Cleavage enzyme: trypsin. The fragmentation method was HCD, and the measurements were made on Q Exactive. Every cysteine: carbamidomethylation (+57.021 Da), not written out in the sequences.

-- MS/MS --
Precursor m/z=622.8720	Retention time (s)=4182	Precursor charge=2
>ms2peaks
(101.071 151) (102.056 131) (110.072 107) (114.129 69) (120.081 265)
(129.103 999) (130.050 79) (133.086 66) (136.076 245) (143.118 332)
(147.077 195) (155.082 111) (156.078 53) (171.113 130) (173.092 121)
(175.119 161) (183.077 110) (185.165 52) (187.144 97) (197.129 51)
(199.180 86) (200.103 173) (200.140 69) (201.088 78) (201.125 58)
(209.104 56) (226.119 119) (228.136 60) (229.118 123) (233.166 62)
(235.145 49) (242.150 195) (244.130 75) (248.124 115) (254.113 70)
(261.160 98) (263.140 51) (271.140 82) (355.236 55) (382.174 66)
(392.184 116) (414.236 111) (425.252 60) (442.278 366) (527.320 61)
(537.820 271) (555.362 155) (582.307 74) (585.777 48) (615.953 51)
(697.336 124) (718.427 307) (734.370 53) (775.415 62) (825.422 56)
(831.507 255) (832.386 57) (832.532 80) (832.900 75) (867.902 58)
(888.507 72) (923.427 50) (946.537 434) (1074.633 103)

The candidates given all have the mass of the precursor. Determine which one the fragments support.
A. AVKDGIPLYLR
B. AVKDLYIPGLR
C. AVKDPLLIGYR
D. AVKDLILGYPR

B; AVKDLYIPGLR.

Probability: 0.99
Matched peaks:
immonium Y 136.076
a2 143.118
b2 171.113
y1 175.119
internal-DLY 392.184
b4 414.236
y4-NH3 425.252
y4 442.278
b5 527.320
y9^2 537.820
y5 555.362
y6 718.427
y7 831.507
y8 946.537
y9 1074.633